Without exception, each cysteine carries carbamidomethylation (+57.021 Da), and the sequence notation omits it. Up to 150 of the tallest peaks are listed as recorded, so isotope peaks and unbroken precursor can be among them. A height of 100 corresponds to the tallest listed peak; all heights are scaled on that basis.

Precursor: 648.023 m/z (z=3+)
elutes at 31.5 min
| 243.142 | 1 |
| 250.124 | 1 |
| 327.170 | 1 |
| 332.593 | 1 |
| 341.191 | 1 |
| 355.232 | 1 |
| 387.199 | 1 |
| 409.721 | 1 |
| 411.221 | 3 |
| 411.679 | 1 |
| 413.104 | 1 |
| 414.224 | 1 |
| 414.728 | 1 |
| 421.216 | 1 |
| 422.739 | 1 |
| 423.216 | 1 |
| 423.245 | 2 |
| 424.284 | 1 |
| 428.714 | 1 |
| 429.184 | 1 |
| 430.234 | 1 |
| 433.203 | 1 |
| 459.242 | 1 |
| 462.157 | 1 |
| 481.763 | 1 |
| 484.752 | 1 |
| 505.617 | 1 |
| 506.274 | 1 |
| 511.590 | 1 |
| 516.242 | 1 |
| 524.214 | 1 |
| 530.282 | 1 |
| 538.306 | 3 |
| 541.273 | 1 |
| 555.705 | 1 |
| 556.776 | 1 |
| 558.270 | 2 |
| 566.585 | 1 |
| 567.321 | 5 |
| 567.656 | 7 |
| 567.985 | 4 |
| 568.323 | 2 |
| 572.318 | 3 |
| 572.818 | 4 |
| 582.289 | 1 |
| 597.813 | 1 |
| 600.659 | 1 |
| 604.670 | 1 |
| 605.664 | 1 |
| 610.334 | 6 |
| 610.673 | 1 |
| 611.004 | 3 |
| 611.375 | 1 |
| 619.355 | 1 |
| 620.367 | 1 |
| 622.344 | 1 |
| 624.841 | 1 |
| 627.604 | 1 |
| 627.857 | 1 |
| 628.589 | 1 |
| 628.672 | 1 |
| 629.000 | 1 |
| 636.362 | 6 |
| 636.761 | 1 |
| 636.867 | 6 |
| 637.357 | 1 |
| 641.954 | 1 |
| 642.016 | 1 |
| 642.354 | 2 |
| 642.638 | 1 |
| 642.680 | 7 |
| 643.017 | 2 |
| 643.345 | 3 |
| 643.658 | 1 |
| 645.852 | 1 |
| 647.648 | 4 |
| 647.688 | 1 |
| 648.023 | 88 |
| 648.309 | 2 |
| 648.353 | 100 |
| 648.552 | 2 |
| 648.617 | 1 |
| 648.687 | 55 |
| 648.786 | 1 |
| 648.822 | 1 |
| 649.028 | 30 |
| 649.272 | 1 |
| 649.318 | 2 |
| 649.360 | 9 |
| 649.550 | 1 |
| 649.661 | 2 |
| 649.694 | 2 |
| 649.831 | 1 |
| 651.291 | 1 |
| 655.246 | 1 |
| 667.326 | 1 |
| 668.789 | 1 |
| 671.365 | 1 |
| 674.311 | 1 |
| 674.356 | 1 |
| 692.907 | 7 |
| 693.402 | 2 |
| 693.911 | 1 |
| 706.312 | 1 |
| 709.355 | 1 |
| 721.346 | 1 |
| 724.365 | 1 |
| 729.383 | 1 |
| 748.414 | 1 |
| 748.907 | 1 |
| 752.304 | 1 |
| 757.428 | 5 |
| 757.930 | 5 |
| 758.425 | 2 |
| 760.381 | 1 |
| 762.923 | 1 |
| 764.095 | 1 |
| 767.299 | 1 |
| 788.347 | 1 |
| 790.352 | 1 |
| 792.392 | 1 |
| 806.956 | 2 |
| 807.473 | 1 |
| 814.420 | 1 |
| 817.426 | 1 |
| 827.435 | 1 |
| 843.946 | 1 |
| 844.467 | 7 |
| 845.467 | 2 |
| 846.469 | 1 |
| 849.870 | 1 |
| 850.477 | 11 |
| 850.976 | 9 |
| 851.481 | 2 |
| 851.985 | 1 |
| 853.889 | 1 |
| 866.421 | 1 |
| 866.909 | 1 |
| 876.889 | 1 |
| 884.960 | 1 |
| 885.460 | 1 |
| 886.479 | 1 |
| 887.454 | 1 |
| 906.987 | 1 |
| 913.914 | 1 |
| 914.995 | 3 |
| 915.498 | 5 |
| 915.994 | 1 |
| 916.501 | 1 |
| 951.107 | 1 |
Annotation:
  506.27 y4
  619.36 y5 +I
  844.47 y7 +PQ
  422.74 y7(2+)
  572.32 y10(2+) +GNK
  636.36 y11(2+) +K
  692.91 y12(2+) +L
  757.43 y13(2+) +E
  806.96 y14(2+) +V
  538.31 y14(3+)
  850.48 y15(2+) +S
  567.32 y15(3+)
  915.00 y16(2+) +E
  610.33 y16(3+)
  558.27 b5
  671.37 b6 +L
  827.44 y7-17
  414.22 y7-17(2+)
  627.86 y11-17(2+)
  748.41 y13-18(2+)
  411.22 b4-18
  530.28 a5
  642.02 p-18(3+)
  642.35 p-17(3+)
  355.23 int. QII
  414.73 y7-17(2+) iso1
  567.66 y15(3+) iso1
  567.99 y15(3+) iso2
  568.32 y15(3+) iso3
  572.82 y10(2+) iso1
  610.67 y16(3+) iso1
  636.87 y11(2+) iso1
  693.40 y12(2+) iso1
  757.93 y13(2+) iso1
  758.43 y13(2+) iso2
  845.47 y7 iso1
  846.47 y7 iso2
  850.98 y15(2+) iso1
  851.48 y15(2+) iso2
  851.99 y15(2+) iso3
  915.50 y16(2+) iso1
  915.99 y16(2+) iso2
  916.50 y16(2+) iso3
Call: IESVELKGNKPQIIMSR
Est. probability: 90%
Mods: none; Precursor neutral mass: 1941.047 Da; Specificity: one end was not made by the enzyme; Order not shown by the fragments: G8-K10, P11-Q12, I14-R17

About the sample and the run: The analysed material came from Flavobacterium sp. F52. Experimental condition: strain: DSM2064 (UW101); material: whole cells; medium: minimal A medium with glucose. Protein digestion was performed with trypsin. Tandem mass spectra were obtained on Orbitrap Fusion.